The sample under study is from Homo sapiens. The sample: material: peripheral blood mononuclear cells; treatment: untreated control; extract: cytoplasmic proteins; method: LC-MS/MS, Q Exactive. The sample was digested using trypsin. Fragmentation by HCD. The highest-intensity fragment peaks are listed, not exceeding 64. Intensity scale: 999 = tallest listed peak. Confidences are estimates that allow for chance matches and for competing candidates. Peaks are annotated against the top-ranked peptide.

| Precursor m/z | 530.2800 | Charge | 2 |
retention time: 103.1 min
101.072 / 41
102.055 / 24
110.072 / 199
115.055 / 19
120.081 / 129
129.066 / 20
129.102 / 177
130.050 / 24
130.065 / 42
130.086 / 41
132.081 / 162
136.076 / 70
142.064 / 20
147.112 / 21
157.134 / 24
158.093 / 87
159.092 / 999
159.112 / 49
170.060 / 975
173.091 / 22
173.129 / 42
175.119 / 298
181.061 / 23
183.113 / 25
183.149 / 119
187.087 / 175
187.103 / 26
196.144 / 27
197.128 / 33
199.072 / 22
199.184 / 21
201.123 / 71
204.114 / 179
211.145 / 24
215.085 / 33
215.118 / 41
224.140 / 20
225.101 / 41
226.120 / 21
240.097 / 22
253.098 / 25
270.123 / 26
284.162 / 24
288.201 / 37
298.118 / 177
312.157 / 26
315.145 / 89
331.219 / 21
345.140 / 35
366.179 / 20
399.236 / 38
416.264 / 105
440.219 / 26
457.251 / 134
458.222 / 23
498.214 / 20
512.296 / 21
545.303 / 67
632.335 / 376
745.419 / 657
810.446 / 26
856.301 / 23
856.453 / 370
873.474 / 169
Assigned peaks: 175.119: y1, 288.201: y2, 416.264: y3, 545.303: y4, 632.335: y5, 745.419: y6, 873.474: y7, 315.145: b2, 158.093: y1-NH3, 399.236: y3-NH3, 856.453: y7-NH3, 298.118: b2-NH3, 173.129: internal LS-CO, 183.113: internal LS-H2O, 201.123: internal LS, 345.140: internal SEQ, 458.222: internal QLSE, 101.072: imm(Q), 102.055: imm(E), 159.092: imm(W)
Call: WQLSEQLR
Est. probability: 0.90
Modified residues: none
Formula: C47H74N14O14
Calculated monoisotopic mass: 1058.5509 Da
Explained intensity: 54%
Cleavages seen: 7 of 7
Species: Homo sapiens
Observed mass: 1058.545 Da
Stretches of unproven order: none